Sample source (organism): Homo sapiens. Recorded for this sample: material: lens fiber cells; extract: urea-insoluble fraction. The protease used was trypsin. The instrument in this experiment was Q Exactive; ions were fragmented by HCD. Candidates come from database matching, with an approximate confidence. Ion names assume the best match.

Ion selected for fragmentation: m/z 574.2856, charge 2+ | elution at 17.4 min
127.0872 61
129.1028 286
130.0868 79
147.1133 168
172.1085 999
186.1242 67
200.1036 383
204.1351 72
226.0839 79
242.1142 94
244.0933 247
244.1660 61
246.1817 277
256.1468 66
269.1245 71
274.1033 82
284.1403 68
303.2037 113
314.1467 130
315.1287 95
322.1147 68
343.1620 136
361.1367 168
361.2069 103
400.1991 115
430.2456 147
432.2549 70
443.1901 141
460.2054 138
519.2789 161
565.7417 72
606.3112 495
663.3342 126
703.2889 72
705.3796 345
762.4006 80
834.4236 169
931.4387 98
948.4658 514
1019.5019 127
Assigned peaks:
ion	m/z
y1 +K	147.11
y2 +V	246.18
y3 +D	361.21
y5 +SA	519.28
y6 +S	606.31
y7 +V	705.38
y8 +E	834.42
y9 +N	948.47
y10 +A	1019.50
b2 +[Carbamidomethyl]-AA	200.10
b3 +N	314.15
b4 +E	443.19
y1-H2O	129.10
y1-NH3	130.09
y9-NH3	931.44
a2	172.11
int NE-H2O	226.08
int NE	244.09
int SAD	274.10
int ANE	315.13
int NEV	343.16
int SSAD	361.14
Putative peptide: [Carbamidomethyl]-AANEVSSADVK (probable)
Mass error: +4.3 ppm | Explained intensity: 77% | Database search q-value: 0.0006 | From protein: Limbic system-associated membrane protein (LSAMP, Q13449) | Position in protein: 199-209 | Precursor neutral mass: 1146.557 Da | Residues the ladder does not order: S7-A8